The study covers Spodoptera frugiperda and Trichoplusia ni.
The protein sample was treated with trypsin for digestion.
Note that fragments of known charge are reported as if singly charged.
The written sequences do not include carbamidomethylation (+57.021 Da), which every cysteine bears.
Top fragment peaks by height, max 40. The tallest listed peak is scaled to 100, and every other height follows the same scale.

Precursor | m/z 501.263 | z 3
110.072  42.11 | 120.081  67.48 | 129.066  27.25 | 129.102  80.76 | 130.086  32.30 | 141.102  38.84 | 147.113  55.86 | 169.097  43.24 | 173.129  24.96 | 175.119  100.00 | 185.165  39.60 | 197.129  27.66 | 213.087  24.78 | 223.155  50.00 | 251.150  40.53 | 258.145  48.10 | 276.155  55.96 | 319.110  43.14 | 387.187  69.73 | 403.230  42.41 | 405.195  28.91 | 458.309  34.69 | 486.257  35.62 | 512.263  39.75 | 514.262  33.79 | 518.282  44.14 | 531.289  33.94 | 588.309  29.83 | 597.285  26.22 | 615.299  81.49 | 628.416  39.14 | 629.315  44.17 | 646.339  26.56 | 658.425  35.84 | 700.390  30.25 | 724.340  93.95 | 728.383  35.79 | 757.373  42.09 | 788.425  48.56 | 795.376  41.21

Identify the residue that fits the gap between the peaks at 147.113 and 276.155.
gap=129.042; residue=glutamate (E); residue mass=129.043

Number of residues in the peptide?
It contains 12 residues.

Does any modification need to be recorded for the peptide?
No.

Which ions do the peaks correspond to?
mz,ion
615.299,b5
129.102,y1-18
387.187,y3-18
276.155,y2
147.113,y1
258.145,y2-18
629.315,y5-17
518.282,y4
757.373,y6-17
728.383,b6
486.257,b4
130.086,y1-17
700.390,a6
405.195,y3
646.339,y5
597.285,b5-18

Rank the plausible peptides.
KLEDELQQIEEK (confident)

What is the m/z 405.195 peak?
m/z 405.195 is labelled y3, which refers to the last 3 residues (EEK), charge 1+.